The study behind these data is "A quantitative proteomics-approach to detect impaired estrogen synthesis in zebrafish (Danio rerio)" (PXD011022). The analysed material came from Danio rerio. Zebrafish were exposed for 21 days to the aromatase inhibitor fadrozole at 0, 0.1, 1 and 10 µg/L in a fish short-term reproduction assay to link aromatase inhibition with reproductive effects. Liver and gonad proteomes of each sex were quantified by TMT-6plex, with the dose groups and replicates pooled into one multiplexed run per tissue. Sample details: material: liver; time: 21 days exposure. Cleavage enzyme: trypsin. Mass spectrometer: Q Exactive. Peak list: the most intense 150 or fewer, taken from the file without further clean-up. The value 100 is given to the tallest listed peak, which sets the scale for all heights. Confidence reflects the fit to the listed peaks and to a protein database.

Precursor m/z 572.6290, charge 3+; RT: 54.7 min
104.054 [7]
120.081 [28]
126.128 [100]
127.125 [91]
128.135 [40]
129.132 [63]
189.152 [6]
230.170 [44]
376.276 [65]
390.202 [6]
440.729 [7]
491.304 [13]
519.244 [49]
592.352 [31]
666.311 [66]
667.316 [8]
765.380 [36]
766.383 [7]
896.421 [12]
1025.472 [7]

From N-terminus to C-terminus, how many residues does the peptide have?
Length: 10 residues.

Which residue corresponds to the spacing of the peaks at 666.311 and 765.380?
The separation is 99.069, consistent with valine (V) at residue mass 99.068.

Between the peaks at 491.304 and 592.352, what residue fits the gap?
Observed 101.048, residue mass 101.048, matched to threonine (T).

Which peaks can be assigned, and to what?
tag reporter	126.128
tag reporter	127.125
b3	666.311
y1	376.276
tag reporter	129.132
b2	519.244
intact tag	230.170
tag reporter	128.135
b4	765.380
y3	592.352
imm F	120.081
y2	491.304
b5	896.421
b3 isotope	667.316
b6	1025.472
b4 isotope	766.383
imm M	104.054
b1	390.202

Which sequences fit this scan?
[+229.1629]-C[+57.0215]EFVMEVTDK[+229.1629] (prob. 99%)